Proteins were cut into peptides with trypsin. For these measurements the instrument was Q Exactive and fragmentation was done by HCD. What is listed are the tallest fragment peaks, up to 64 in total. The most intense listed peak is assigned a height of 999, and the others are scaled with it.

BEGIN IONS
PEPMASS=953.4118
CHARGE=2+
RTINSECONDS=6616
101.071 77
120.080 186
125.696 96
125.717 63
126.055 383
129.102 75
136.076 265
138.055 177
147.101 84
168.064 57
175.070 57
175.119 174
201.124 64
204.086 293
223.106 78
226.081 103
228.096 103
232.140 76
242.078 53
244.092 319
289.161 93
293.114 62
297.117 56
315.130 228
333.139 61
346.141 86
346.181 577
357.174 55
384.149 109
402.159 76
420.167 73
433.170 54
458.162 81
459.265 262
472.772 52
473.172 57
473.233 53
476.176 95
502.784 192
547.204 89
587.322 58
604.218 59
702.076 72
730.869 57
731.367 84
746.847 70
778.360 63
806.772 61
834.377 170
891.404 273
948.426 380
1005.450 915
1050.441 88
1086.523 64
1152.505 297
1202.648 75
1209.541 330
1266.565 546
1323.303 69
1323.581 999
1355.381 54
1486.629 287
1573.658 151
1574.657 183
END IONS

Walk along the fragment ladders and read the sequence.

The neutral mass calculated from the precursor m/z 953.4118 and charge 2+ is 1904.809 Da.

y ions, from the C-terminus, starting at water plus a proton (19.018):
y1 175.119: +156.101 = R
y2 232.140: +57.021 = G
y3 289.161: +57.021 = G
y4 346.181: +57.020 = G
y5 459.265: +113.084 = L/I
y6 587.322: +128.057 = Q
y8 834.377: +247.055 = a mass that would fit C(+57.02) + S
y9 891.404: +57.027 = G
y10 948.426: +57.022 = G
y11 1005.450: +57.024 = G
y12 1152.505: +147.055 = F
y13 1209.541: +57.036 = G
y14 1266.565: +57.024 = G
y15 1323.581: +57.016 = G
y16 1486.629: +163.048 = Y
y17 1573.658: +87.029 = S
Subtracting the last y ion from MH+: 332.16 = a gap that this step does not resolve

In the b series, reading runs from the N-terminus and begins at a proton (1.007):
b2 175.070: +174.063 = maybe S + S
b4 333.139: +158.069 = a mass that would fit A + S, or G + T
b5 420.167: +87.028 = S

These steps get as far as {174.063}{158.069}SYGGGFGGG{247.055}QLGGGR, leaving the gaps open. Mass does not tell L from I, so L stands for either.

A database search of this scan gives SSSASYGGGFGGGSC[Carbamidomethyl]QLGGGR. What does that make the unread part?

174.063 = SS (calculated 174.064)
158.069 = SA (calculated 158.069)
247.055 = SC[Carbamidomethyl] (calculated 247.063)
The whole peptide comes to 1904.807 Da, against 1904.809 measured.

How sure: very high
Peaks accounted for:
m/z 1323.581: y15
m/z 1005.450: y11
m/z 346.181: y4
m/z 1266.565: y14
m/z 948.426: y10
m/z 1209.541: y13
m/z 244.092: b3-H2O
m/z 1152.505: y12
m/z 1486.629: y16
m/z 891.404: y9
m/z 136.076: immonium Y
m/z 459.265: y5
m/z 315.130: b4-H2O
m/z 120.080: immonium F
m/z 1574.657: y17 iso1
m/z 175.119: y1
m/z 834.377: y8
m/z 1573.658: y17
m/z 289.161: y3
m/z 101.071: immonium Q
m/z 402.159: b5-H2O
m/z 232.140: y2
m/z 420.167: b5
m/z 333.139: b4
m/z 587.322: y6
m/z 175.070: b2